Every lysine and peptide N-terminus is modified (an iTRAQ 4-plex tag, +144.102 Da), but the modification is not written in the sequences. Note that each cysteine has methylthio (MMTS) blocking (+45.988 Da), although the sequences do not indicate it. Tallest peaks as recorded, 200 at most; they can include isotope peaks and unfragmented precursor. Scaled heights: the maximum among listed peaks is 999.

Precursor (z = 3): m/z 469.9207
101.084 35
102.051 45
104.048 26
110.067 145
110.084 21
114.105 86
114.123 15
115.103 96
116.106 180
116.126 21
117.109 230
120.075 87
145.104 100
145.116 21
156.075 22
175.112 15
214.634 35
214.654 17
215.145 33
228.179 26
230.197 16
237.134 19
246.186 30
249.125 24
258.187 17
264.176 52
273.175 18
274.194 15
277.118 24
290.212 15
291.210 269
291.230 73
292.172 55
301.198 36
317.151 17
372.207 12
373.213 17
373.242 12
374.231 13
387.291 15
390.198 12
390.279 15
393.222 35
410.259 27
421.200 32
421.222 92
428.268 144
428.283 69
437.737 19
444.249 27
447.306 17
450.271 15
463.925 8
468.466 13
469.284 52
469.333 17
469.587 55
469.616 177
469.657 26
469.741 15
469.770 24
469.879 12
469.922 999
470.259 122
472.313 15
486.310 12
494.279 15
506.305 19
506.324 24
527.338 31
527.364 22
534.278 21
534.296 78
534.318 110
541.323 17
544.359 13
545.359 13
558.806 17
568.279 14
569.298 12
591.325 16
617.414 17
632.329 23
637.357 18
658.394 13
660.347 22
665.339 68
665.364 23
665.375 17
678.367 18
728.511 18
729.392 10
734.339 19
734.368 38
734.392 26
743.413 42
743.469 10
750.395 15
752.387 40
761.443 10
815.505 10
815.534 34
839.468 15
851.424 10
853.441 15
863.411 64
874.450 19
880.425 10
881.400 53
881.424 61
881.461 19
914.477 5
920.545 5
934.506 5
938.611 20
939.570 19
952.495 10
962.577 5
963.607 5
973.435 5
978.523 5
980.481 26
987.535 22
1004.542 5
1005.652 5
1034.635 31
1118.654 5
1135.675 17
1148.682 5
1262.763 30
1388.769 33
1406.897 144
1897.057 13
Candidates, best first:
1. FELMSEVHK, 0.99
PTMs: only the fixed ones; Monoisotopic mass: 1406.7472 Da; Precursor mass error: -4.9 ppm; Matched intensity: 53%; Bonds covered: 8 of 8; Neutral mass: 1406.740 Da
Explained peaks:
* 469.922 = precursor+++
* 291.210 = y1
* 117.109 = reporter
* 116.106 = reporter
* 428.268 = y2
* 470.259 = precursor+++ M+1
* 115.103 = reporter
* 421.222 = b2
* 114.105 = reporter
* 534.296 = b3
* 665.339 = b4
* 863.411 = b6-H2O
* 881.424 = b6
* 292.172 = b1
* 264.176 = y3++
* 743.413 = y5
* 752.387 = b5
* 734.368 = b5-H2O
* 393.222 = a2
* 527.338 = y3
* 410.259 = y2-H2O
* 980.481 = b7
* 987.535 = y7
* 437.737 = y6++
* 874.450 = y6
* 506.305 = a3
* 558.806 = y8++
* 274.194 = y1-NH3
* 494.279 = y7++
* 372.207 = y5++
* 463.925 = precursor-H2O+++

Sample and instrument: The origin of the sample is Arabidopsis thaliana. Recorded for this sample: material: root; fraction: SCX fraction 48. Digest: trypsin. The experiment used TripleTOF 5600 as its mass spectrometer.